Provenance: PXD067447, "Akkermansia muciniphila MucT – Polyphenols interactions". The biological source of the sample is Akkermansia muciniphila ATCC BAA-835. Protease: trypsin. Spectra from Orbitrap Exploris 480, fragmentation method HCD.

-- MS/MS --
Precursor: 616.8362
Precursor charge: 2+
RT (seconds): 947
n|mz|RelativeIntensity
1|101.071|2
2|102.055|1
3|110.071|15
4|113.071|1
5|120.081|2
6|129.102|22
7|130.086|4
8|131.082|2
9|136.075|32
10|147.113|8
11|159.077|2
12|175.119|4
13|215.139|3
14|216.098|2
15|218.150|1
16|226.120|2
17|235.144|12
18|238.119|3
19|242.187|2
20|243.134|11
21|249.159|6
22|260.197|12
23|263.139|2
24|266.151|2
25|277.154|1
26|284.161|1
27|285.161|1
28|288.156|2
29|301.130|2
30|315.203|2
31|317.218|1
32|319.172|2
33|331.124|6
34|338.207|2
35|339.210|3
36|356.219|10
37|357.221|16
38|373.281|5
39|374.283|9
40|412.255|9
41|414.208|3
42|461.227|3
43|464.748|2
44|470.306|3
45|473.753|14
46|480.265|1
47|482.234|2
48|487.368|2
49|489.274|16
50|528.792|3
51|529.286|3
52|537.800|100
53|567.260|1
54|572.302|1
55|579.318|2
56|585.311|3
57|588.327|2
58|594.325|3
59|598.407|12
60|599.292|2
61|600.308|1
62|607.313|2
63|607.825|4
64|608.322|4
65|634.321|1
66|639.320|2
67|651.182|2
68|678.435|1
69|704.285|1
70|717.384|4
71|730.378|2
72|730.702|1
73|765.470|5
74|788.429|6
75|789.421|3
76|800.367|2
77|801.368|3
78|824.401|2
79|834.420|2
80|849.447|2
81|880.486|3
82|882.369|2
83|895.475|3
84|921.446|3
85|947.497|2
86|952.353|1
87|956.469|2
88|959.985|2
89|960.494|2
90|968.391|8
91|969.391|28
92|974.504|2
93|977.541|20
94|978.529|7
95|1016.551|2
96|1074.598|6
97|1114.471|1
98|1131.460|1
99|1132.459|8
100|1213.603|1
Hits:
#1 GTPPDSYVLRK [very strong, 98%]
Molecular formula: C55H89N15O17 | Matched intensity: 43% | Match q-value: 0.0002 | Species: Akkermansia muciniphila
Fragment matches: y1-H2O+ at 129.102 | y1-NH3+ at 130.086 | a2+ at 131.082 | immonium Y at 136.075 | y1+ at 147.113 | b2+ at 159.077 | b3-H2O+ at 238.119 | y8-H2O++ at 480.265 | y8++ at 489.274 | y9-H2O++ at 528.792 | y9-NH3++ at 529.286 | y9++ at 537.800 | y10-H2O++ at 579.318 | y10++ at 588.327 | prec-H2O++ at 607.825 | prec-NH3++ at 608.322 | y5+ at 678.435 | y6+ at 765.470 | y7+ at 880.486 | y8+ at 977.541 | y9+ at 1074.598